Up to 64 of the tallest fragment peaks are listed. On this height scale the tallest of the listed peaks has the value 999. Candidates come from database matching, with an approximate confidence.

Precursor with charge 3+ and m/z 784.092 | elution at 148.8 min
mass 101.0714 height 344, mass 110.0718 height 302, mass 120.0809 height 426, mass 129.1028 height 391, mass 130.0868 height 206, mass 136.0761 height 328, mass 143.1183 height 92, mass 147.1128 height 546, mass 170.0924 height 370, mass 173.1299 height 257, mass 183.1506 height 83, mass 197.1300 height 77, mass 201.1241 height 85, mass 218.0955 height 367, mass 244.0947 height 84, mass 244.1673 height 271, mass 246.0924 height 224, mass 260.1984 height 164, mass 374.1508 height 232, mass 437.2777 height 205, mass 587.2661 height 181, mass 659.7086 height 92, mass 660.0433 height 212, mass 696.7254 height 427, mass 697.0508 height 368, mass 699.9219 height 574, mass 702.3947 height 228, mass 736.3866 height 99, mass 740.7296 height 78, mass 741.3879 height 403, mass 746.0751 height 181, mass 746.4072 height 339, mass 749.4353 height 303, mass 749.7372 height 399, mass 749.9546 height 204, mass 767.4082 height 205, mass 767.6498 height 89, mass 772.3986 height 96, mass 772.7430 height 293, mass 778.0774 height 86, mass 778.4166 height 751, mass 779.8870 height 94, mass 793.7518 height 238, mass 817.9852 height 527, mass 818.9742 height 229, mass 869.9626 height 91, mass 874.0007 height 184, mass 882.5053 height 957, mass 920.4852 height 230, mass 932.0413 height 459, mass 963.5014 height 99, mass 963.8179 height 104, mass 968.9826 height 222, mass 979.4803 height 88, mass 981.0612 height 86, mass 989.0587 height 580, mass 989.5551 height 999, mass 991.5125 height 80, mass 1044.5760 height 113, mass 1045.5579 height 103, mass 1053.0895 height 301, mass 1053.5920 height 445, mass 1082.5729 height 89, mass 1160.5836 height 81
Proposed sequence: NMQNVEHVPLSLDRAMRLVK (probable)
Intensity explained: 58%
Backbone bonds with an ion: 9 of 19
Annotation:
mass 101.0714 height 344 ion imm. Q, mass 110.0718 height 302 ion imm. H, mass 120.0809 height 426 ion ?, mass 129.1028 height 391 ion y1-H2O+, mass 130.0868 height 206 ion y1-NH3+, mass 136.0761 height 328 ion ?, mass 143.1183 height 92 ion ?, mass 147.1128 height 546 ion y1+, mass 170.0924 height 370 ion ?, mass 173.1299 height 257 ion ?, mass 183.1506 height 83 ion ?, mass 197.1300 height 77 ion ?, mass 201.1241 height 85 ion ?, mass 218.0955 height 367 ion a2+, mass 244.0947 height 84 ion ?, mass 244.1673 height 271 ion ?, mass 246.0924 height 224 ion b2+, mass 260.1984 height 164 ion ?, mass 374.1508 height 232 ion b3+, mass 437.2777 height 205 ion y7++, mass 587.2661 height 181 ion b5+, mass 659.7086 height 92 ion y17+++, mass 660.0433 height 212 ion y17+++ iso1, mass 696.7254 height 427 ion ?, mass 697.0508 height 368 ion ?, mass 699.9219 height 574 ion y12++, mass 702.3947 height 228 ion y18+++, mass 736.3866 height 99 ion ?, mass 740.7296 height 78 ion ?, mass 741.3879 height 403 ion ?, mass 746.0751 height 181 ion y19+++, mass 746.4072 height 339 ion y19+++ iso1, mass 749.4353 height 303 ion ?, mass 749.7372 height 399 ion ?, mass 749.9546 height 204 ion ?, mass 767.4082 height 205 ion ?, mass 767.6498 height 89 ion ?, mass 772.3986 height 96 ion ?, mass 772.7430 height 293 ion ?, mass 778.0774 height 86 ion ?, mass 778.4166 height 751 ion precursor-NH3+++, mass 779.8870 height 94 ion ?, mass 793.7518 height 238 ion ?, mass 817.9852 height 527 ion y14++, mass 818.9742 height 229 ion ?, mass 869.9626 height 91 ion ?, mass 874.0007 height 184 ion y15-NH3++, mass 882.5053 height 957 ion y15++, mass 920.4852 height 230 ion ?, mass 932.0413 height 459 ion y16++, mass 963.5014 height 99 ion ?, mass 963.8179 height 104 ion ?, mass 968.9826 height 222 ion ?, mass 979.4803 height 88 ion ?, mass 981.0612 height 86 ion ?, mass 989.0587 height 580 ion y17++, mass 989.5551 height 999 ion y17++ iso1, mass 991.5125 height 80 ion ?, mass 1044.5760 height 113 ion y18-NH3++, mass 1045.5579 height 103 ion ?, mass 1053.0895 height 301 ion y18++, mass 1053.5920 height 445 ion y18++ iso1, mass 1082.5729 height 89 ion ?, mass 1160.5836 height 81 ion ?

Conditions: The sample derives from Homo sapiens. Protease used: trypsin. Fragmentation used: HCD.